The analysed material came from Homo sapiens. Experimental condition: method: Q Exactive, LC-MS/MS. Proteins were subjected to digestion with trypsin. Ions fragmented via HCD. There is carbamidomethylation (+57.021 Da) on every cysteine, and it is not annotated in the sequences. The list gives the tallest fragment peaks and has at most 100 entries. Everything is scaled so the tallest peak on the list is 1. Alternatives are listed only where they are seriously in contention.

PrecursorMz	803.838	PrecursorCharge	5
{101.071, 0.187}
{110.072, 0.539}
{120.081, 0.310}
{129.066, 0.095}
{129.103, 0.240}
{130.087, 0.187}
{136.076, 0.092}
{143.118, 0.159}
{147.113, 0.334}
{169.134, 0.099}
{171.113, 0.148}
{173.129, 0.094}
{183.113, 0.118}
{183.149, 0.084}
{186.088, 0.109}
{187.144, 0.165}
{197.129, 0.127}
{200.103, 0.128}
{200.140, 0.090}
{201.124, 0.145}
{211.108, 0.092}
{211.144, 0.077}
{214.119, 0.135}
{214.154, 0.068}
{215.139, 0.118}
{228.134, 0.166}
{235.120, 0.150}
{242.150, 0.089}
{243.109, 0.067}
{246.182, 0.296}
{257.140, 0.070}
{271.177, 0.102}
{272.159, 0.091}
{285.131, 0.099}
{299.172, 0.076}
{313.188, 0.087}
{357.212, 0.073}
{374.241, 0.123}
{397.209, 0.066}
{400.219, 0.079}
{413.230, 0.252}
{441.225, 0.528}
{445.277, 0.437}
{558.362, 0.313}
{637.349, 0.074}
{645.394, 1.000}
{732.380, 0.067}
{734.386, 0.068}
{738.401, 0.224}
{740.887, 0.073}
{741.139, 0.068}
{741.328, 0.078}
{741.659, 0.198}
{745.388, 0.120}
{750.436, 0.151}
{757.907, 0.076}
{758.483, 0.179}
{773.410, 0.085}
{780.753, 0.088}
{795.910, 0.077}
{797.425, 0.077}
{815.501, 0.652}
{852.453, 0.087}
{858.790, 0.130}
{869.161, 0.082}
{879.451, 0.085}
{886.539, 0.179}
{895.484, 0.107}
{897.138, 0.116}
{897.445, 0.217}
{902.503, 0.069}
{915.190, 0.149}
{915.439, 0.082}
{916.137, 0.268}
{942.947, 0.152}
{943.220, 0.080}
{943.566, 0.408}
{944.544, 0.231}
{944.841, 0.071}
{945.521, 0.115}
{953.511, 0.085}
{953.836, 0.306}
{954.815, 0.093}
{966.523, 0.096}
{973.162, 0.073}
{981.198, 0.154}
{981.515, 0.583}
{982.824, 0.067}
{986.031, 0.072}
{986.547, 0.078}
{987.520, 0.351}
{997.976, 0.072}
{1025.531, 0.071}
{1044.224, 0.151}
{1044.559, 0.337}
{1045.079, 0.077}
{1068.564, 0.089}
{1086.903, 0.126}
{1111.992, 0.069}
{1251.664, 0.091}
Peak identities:
147.113,y1 +K
246.182,y2 +V
374.241,y3 +Q
445.277,y4 +A
558.362,y5 +L
645.394,y6 +S
758.483,y7 +L
815.501,y8 +G
886.539,y9 +A
943.566,y10 +G
738.401,y22^3
441.225,b4
637.349,b6 +PV
750.436,b7 +I
945.521,b17^2
953.511,b26^3
130.087,y1-17
357.212,y3-17
986.031,b18-18^2
129.103,a2
413.230,a4
129.066,int. GA
143.118,int. GL-28
169.134,int. PV-28
171.113,int. GL
173.129,int. IS-28
183.113,int. IS-18
186.088,int. GAG
187.144,int. LT-28
197.129,int. PV
200.103,int. AQ
200.140,int. QV-28
201.124,int. IS
214.119,int. VN
215.139,int. LT
228.134,int. QV
235.120,int. HP
242.150,int. LGA
272.159,int. GLT
299.172,int. AQV
313.188,int. VVN
400.219,int. SVVN
101.071,Q immonium
110.072,H immonium
120.081,F immonium
136.076,Y immonium
Peptide matches:
* GVFHPVIISPDRIEELSVVNHAYN(deam)GLTLGAGLSLAQVK	more likely than not
* GVFHPVIISPDRIEELSVVN(deam)HAYNGLTLGAGLSLAQVK	less likely
Source protein: Aldehyde oxidase (AOX1, Q06278) | Organism: Homo sapiens